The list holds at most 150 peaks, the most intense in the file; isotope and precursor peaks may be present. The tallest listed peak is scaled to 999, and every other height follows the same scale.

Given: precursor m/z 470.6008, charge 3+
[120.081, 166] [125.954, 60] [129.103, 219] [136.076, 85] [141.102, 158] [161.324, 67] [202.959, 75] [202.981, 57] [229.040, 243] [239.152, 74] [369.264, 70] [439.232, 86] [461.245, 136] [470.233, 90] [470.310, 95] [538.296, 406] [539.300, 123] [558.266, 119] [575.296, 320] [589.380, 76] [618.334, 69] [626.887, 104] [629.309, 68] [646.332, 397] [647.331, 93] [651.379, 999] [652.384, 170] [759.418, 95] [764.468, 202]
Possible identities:
1) [+57.0215]-KFQNALLVRYT, about even, 50%
Peak identities:
ion	m/z
y3	439.232
y4	538.296
y5	651.379
y6	764.468
b3	461.245
b4	575.296
b5	646.332
b6	759.418
b4-NH3	558.266
b5-NH3	629.309
a5	618.334
internal-LVR	369.264
Imm-F	120.081
Imm-Y	136.076
y4 isotope	539.300
b5 isotope	647.331
y5 isotope	652.384

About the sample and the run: Origin (species): Homo sapiens. 1% sarkosyl extraction of frontal cortex, 100,000g pellet, trypsin or Lys-N digestion, stable isotope labelled standards, label-free LC-MS/MS on Orbitrap. Recorded for this sample: material: frontal cortex; clinical group: Alzheimer's disease. enzyme=Lys-N. The instrument was Orbitrap Eclipse, and the fragmentation method was HCD.